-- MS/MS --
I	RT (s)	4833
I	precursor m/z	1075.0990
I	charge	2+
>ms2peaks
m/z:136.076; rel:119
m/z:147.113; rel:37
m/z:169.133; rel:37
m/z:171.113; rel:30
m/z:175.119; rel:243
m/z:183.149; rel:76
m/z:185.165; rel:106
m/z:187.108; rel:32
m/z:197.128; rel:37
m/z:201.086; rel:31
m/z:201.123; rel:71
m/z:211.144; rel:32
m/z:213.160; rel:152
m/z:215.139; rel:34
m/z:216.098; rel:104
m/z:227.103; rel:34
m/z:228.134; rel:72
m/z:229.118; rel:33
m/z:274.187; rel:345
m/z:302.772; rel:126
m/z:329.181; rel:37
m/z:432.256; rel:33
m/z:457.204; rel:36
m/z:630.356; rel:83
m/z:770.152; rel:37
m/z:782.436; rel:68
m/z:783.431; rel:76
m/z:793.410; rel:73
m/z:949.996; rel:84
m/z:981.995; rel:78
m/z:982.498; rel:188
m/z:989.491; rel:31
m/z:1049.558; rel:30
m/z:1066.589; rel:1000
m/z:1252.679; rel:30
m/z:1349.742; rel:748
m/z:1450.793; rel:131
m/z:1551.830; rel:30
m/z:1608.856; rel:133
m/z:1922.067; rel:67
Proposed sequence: VLINTGTTPSVPPIEGLADVR
Probability: 0.99
PTMs: none
Formula: C95H161N25O31
Precursor mass error: +2.1 ppm
Explained intensity: 77%
Residues whose order the peaks leave open: V1-L2, I3-T5, S10-V11, P12-E15, G16-D19
Peaks accounted for: 1066.589 (y10), 1349.742 (y13), 274.187 (y2), 175.119 (y1), 213.160 (b2), 1608.856 (y16), 1450.793 (y14), 185.165 (a2), 216.098 (internal NT), 630.356 (y6), 783.431 (b8-17), 183.149 (internal PI-28), 228.134 (internal IN), 782.436 (b8-18), 169.133 (internal VP-28), 329.181 (internal INT), 197.128 (internal VP), 211.144 (internal PI), 187.108 (internal SV), 1049.558 (y10-17), 1551.830 (y15), 171.113 (internal GL), 1252.679 (y12)

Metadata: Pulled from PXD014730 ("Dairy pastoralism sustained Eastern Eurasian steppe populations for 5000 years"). Experimental condition: organism: Homo sapiens (ancient); material: dental calculus; extract: demineralized, SP3 protein extraction. The proteins underwent trypsin digestion. Acquisition instrument: Q Exactive.